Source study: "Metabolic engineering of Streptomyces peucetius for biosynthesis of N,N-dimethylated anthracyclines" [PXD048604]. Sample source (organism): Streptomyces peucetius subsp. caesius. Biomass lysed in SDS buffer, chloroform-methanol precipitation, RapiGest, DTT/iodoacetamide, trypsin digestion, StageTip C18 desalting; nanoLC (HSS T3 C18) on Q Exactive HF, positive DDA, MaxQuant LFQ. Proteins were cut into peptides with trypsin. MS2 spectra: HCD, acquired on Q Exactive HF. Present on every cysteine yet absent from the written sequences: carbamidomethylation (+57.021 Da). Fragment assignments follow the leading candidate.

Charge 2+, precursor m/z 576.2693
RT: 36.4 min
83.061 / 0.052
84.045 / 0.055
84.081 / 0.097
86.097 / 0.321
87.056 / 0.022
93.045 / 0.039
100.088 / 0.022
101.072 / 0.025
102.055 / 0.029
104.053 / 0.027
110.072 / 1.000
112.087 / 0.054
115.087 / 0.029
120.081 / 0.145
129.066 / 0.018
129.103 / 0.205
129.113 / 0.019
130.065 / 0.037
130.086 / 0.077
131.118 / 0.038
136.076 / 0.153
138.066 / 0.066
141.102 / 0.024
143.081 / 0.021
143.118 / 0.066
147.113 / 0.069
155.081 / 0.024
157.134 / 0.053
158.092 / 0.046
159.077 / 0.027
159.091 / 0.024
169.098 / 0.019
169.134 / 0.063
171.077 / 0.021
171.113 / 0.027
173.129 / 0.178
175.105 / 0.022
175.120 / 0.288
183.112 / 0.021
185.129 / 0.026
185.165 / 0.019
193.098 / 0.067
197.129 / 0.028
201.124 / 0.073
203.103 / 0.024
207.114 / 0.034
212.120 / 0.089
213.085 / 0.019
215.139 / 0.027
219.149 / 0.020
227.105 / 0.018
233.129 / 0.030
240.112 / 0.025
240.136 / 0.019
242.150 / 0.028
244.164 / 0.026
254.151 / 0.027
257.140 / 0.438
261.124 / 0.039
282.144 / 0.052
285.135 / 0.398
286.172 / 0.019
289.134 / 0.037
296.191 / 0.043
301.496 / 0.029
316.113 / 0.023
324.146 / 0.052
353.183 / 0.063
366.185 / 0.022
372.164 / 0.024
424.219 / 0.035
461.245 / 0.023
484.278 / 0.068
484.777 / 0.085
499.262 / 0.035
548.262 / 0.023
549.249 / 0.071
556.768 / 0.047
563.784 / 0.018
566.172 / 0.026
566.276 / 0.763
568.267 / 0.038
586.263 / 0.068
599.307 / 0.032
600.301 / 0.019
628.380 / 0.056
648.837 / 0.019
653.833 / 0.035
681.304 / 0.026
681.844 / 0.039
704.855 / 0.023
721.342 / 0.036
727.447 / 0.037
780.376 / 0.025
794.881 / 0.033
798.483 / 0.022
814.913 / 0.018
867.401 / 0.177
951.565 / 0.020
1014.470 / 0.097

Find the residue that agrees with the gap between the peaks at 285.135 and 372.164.
The distance between the peaks is 87.029, which fits the residue mass of serine (S), 87.032.

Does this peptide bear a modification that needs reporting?
None.

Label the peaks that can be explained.
mz,ion
110.072,H immonium
566.276,y(4)
257.140,a(2)
285.135,b(2)
175.120,y(1)
867.401,y(7)
136.076,Y immonium
120.081,F immonium
1014.470,y(8)
549.249,y(4)-NH3
586.263,b(5)
112.087,R-NH3 immonium
158.092,y(1)-NH3
261.124,PY internal
289.134,y(2)-NH3
233.129,PY-CO internal
104.053,M immonium
681.304,y(5)
780.376,y(6)
372.164,b(3)
548.262,y(4)-H2O
213.085,DP internal
129.113,R immonium

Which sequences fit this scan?
HFSVDPYMR
Probability correct: 0.99

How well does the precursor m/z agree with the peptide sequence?
Taking 576.2688 as the calculated m/z, the error equals +0.9 ppm.